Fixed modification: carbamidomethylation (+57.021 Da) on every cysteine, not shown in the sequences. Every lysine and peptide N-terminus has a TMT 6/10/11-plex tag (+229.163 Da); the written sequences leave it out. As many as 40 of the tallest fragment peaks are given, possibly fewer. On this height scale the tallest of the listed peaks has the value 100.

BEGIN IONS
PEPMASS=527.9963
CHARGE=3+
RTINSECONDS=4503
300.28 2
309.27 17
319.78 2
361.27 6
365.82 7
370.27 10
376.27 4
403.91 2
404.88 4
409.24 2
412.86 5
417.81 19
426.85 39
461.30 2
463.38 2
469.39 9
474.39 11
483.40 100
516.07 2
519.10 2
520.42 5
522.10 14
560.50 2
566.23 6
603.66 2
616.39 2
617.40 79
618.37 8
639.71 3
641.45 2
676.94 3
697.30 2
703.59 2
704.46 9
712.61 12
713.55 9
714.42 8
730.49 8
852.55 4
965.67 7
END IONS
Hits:
1. LSAHTILPGSK, almost certain
Molecular formula: C66[13C]8H126N16[15N]2O19
Calculated monoisotopic mass: 1580.9656 Da
Explained intensity: 77%
Protein match: Ankyrin repeat domain-containing protein 11 (ANKRD11, Q6UB99)
Location: 428-438
Order not shown by the fragments: L1-T5
What each peak is: 483.40 b7++, 617.40 y4, 426.85 b6++, 417.81 b6-H2O++, 309.27 y4++, 522.10 precursor-H2O+++, 474.39 b7-H2O++, 370.27 b5++, 730.49 y5, 618.37 y4 isotope, 365.82 y5++, 965.67 b7, 520.42 y3, 852.55 b6, 376.27 y1, 463.38 y2

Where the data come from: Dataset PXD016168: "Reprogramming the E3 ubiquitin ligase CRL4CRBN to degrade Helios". The analysed material came from Homo sapiens. Conditions of this sample: run type: fraction series; strain: Jurkat; material: cells; health: T-cell acute lymphoblastic leukemia cell line; time: 4 hours; tmt channels: vehicle (DMSO) x3, ALV1 1 µM, ALV2 1 µM; fraction: 7. Proteins were proteolysed with trypsin. The instrument in this experiment was Orbitrap Fusion Lumos; ions were fragmented by CID. Fragment masses are of low resolution, good to about 0.5 m/z.